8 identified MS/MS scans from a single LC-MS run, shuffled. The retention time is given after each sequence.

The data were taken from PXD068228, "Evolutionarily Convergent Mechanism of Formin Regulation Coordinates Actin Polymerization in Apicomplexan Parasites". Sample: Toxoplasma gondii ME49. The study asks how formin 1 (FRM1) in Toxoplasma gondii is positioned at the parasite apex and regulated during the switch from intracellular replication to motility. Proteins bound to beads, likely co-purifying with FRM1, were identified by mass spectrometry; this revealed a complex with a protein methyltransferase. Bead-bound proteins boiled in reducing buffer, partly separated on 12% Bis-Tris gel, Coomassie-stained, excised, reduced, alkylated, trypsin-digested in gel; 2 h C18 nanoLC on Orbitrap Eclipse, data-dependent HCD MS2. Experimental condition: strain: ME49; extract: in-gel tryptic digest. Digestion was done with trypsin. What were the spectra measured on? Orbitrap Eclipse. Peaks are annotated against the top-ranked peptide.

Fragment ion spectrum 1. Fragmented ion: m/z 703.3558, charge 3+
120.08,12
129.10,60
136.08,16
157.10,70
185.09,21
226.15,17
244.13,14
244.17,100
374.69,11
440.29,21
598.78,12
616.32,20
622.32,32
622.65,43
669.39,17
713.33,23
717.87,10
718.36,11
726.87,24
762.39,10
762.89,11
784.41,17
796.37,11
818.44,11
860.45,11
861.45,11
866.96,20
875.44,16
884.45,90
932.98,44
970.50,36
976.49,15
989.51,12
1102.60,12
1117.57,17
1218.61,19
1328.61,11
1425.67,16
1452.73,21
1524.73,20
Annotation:
244.17	y2
440.29	y4
669.39	y6
784.41	y7
970.50	y8
1117.57	y9
1218.61	y10
1452.73	y12
726.87	y12^2
762.39	y13^2
884.45	y15^2
932.98	y16^2
622.32	y16^3
976.49	y17^2
157.10	b2
244.13	b3
226.15	y2-H2O
717.87	y12-H2O^2
718.36	y12-NH3^2
875.44	y15-H2O^2
129.10	a2
185.09	internal SP
120.08	F immonium
622.65	y16^3 13C
762.89	y13^2 13C
Top hit: GVSPPFAPHTFWDTQPVPK, probability 0.99
RT (min): 80.1

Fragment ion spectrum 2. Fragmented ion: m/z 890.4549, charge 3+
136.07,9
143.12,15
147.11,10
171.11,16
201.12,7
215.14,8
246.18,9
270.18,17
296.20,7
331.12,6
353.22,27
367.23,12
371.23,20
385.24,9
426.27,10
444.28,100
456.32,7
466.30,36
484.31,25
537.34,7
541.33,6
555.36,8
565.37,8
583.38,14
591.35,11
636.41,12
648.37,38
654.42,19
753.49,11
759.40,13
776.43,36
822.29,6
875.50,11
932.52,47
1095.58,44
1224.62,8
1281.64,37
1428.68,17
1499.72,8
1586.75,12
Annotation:
147.11	y1
246.18	y2
444.28	y4
591.35	y5
648.37	y6
776.43	y7
875.50	y8
932.52	y9
1095.58	y10
1224.62	y11
1281.64	y12
1428.68	y13
1499.72	y14
1586.75	y15
171.11	b2
270.18	b3
371.23	b4
484.31	b5
583.38	b6
654.42	b7
753.49	b8
426.27	y4-H2O
759.40	y7-NH3
353.22	b4-H2O
466.30	b5-H2O
565.37	b6-H2O
636.41	b7-H2O
143.12	a2
456.32	a5
201.12	internal VT
215.14	internal TL
331.12	internal SDQ
385.24	internal TLVA
136.07	Y immonium
Top hit: GIVTLVAVSDQSAM[+15.9949]GEYGVQGFPTVK, probability 0.99
RT (min): 94.0

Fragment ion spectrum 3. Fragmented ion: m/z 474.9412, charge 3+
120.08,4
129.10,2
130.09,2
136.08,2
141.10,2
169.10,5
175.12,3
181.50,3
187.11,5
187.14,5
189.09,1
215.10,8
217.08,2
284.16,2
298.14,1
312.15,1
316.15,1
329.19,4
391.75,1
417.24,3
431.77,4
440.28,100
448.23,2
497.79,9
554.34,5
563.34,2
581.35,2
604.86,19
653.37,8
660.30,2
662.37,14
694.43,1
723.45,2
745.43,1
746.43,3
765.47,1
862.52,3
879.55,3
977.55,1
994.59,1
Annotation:
175.12	y1
329.19	y3
391.75	y7^2
879.55	y8
440.28	y8^2
994.59	y9
497.79	y9^2
554.34	y10^2
604.86	y11^2
662.37	y12^2
215.10	b2
316.15	b3
581.35	y5-NH3
694.43	y6-NH3
765.47	y7-NH3
862.52	y8-NH3
431.77	y8-NH3^2
977.55	y9-NH3
653.37	y12-H2O^2
298.14	b3-H2O
187.11	a2
141.10	internal PA-CO
169.10	internal PA
189.09	internal DT-CO
217.08	internal DT
Top hit: VDTLDPALLRPGR, probability 0.99
RT (min): 60.4

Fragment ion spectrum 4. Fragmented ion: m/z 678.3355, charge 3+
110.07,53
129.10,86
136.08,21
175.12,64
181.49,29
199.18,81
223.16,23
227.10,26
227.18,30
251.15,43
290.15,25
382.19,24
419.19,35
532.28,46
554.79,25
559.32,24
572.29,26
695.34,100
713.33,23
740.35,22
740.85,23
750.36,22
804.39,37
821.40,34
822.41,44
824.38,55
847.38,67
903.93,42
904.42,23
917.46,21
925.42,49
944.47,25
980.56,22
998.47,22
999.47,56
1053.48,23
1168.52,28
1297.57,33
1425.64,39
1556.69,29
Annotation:
175.12	y1
290.15	y2
419.19	y3
532.28	y4
695.34	y5
824.38	y6
925.42	y7
1053.48	y8
1168.52	y9
1297.57	y10
1425.64	y11
713.33	y11^2
1556.69	y12
847.38	y13^2
903.93	y14^2
227.18	b2
554.79	b9^2
199.18	a2
223.16	internal LH-CO
251.15	internal LH
382.19	internal LHM
110.07	H immonium
136.08	Y immonium
Top hit: IILHMKEDQTEYLEDR, probability 0.90
RT (min): 52.6

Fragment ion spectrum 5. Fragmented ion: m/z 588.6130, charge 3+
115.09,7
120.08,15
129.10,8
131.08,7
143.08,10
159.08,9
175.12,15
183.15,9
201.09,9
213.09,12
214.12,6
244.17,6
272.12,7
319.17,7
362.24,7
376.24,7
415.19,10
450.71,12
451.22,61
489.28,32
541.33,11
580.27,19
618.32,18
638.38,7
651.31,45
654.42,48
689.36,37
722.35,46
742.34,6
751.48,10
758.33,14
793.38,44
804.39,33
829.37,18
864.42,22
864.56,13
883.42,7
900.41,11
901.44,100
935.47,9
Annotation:
175.12	y1
580.27	y4
651.31	y5
722.35	y6
793.38	y7
864.42	y8
935.47	y9
159.08	b2
758.33	b8
829.37	b9
900.41	b10
131.08	a2
115.09	internal AA-CO
143.08	internal AA
201.09	internal AE
214.12	internal AAA
272.12	internal AEA
120.08	F immonium
Top hit: SAAQAEAEAAAAAAEFER, probability 0.99
RT (min): 77.2

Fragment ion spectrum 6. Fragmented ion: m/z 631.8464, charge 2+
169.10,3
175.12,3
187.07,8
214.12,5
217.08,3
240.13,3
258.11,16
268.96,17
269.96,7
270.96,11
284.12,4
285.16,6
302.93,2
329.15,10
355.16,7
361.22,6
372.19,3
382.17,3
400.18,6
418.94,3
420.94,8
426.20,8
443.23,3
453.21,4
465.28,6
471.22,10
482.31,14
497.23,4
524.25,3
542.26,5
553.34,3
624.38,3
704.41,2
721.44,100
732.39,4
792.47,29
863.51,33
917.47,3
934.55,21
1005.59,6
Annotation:
175.12	y1
482.31	y4
553.34	y5
624.38	y6
721.44	y7
361.22	y7^2
792.47	y8
863.51	y9
934.55	y10
1005.59	y11
187.07	b2
258.11	b3
329.15	b4
400.18	b5
471.22	b6
542.26	b7
465.28	y4-NH3
704.41	y7-NH3
382.17	b5-H2O
453.21	b6-H2O
524.25	b7-H2O
372.19	a5
443.23	a6
169.10	internal AP
214.12	internal AAA
240.13	internal AAP
285.16	internal AAAA
Top hit: GEAAAAAPAAPPLR, probability 0.99
RT (min): 37.1

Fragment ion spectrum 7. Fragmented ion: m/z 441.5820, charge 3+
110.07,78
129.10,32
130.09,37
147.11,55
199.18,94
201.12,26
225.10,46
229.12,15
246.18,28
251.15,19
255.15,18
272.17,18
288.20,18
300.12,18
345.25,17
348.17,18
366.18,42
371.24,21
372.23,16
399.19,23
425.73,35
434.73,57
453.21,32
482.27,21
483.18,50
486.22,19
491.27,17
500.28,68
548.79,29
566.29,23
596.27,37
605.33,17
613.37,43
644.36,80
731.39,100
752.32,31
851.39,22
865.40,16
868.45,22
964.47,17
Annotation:
147.11	y1
246.18	y2
345.25	y3
644.36	y6
731.39	y7
868.45	y8
434.73	y8^2
491.27	y9^2
548.79	y10^2
605.33	y11^2
129.10	y1-H2O
130.09	y1-NH3
425.73	y8-H2O^2
482.27	y9-H2O^2
199.18	a2
201.12	internal ID-CO
229.12	internal ID
251.15	internal LH
300.12	internal PSD
366.18	internal DLH
399.19	internal PSDV
453.21	internal DLHS
110.07	H immonium
Top hit: LIDLHSPSDVVK, probability 0.99
Likely also present: SHEEIIIEVPR (3+, m/z 441.24): b2 225.10, y2 272.17, y3 371.24, b4 483.18, y4 500.28, b5 596.27, y5 613.37
RT (min): 53.9

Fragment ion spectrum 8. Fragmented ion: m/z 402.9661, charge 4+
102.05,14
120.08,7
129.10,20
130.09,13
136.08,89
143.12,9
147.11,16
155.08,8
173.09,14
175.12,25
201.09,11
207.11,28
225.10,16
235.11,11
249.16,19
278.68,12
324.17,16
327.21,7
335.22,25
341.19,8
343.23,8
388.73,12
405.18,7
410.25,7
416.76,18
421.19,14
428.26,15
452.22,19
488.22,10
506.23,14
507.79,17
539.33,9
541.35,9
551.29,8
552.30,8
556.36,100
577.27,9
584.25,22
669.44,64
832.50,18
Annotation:
147.11	y1
343.23	y3
556.36	y5
278.68	y5^2
669.44	y6
335.22	y6^2
832.50	y7
416.76	y7^2
405.18	b3
506.23	b4
577.27	b5
129.10	y1-H2O
130.09	y1-NH3
539.33	y5-NH3
507.79	y9-H2O^2
488.22	b4-H2O
155.08	internal TA-H2O
173.09	internal TA
201.09	internal AE
207.11	internal AY-CO
235.11	internal AY
327.21	internal IGR
410.25	internal GRPV
102.05	E immonium
136.08	Y immonium
Top hit: M[+15.9949]KETAEAYIGRPVK, probability 0.99
Likely also present: SHVQVAYMDR (3+, m/z 402.53): y1 175.12, b2 225.10, b3 324.17, y3 421.19, b4 452.22, b5 551.29, y4 584.25
RT (min): 21.6